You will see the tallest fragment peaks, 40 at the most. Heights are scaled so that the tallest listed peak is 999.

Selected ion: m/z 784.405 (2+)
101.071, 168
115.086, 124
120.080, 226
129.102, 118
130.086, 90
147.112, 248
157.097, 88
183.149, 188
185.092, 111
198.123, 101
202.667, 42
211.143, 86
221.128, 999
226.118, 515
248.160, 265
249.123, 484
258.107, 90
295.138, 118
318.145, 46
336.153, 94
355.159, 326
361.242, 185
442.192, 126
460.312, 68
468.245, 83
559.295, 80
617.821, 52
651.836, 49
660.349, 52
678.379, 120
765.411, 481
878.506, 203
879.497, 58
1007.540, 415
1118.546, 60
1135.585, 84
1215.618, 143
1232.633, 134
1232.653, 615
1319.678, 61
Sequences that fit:
#1 TFAP(ox)QEISSMVLTK | medium
Precursor neutral mass: 1566.795 Da
Peaks accounted for:
* 221.13 = a2
* 249.12 = b2
* 765.41 = y7
* 1007.54 = y9
* 248.16 = y2
* 147.11 = y1
* 120.08 = Imm-F
* 878.51 = y8
* 361.24 = y3
* 101.07 = Imm-Q
* 442.19 = int(AP(ox)QE)
* 678.38 = y6
* 129.10 = y1-H2O
* 185.09 = int(AP(ox))
* 130.09 = y1-NH3
* 258.11 = int(QE)
* 157.10 = int(AP(ox)-CO)
* 1135.59 = y10
* 559.30 = y10-H2O++
* 460.31 = y4
* 1319.68 = y12
* 660.35 = y12++
* 651.84 = y12-NH3++
* 318.15 = int(SMV)

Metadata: Enzyme used for proteolysis: trypsin. The measurements were made on Q Exactive. Note that fragments of known charge are reported as if singly charged.